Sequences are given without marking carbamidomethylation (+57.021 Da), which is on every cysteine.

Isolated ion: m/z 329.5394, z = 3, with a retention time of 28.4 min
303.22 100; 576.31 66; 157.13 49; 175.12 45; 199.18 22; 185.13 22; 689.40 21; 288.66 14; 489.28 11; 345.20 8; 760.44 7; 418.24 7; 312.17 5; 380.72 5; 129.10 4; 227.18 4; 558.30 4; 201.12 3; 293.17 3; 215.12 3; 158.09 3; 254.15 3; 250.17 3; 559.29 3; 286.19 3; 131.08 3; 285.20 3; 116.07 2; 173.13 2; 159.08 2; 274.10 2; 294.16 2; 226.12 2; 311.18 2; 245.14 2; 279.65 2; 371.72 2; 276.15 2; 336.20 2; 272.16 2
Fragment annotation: SA-CO internal (131.08), LA-CO internal (157.13), y1-NH3 (158.09), SA internal (159.08), LS-CO internal (173.13), y1 (175.12), LA internal (185.13), a2 (199.18), LS internal (201.12), b2 (227.18), y4^2 (245.14), y7^3 (254.15), ALS internal (272.16), SAD internal (274.10), y5-H2O^2 (279.65), y2-H2O (285.20), y2-NH3 (286.19), y5^2 (288.66), y2 (303.22), y6-H2O^2 (336.20), y6^2 (345.20), y7-H2O^2 (371.72), y7^2 (380.72), y3 (418.24), y4 (489.28), y5-H2O (558.30), y5-NH3 (559.29), y5 (576.31), y6 (689.40), y7 (760.44)
Candidate: ILALSADKR
Chance of being right: 0.99
Also possible: none
Calculated monoisotopic mass: 985.5920 Da
Precursor mass error: +4.4 ppm
Intensity explained: 93%
Bonds covered: 7 of 8
Taxon: Homo sapiens
Order taken from the database: none

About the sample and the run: Material from Homo sapiens was analysed. Tandem mass spectra were obtained by HCD.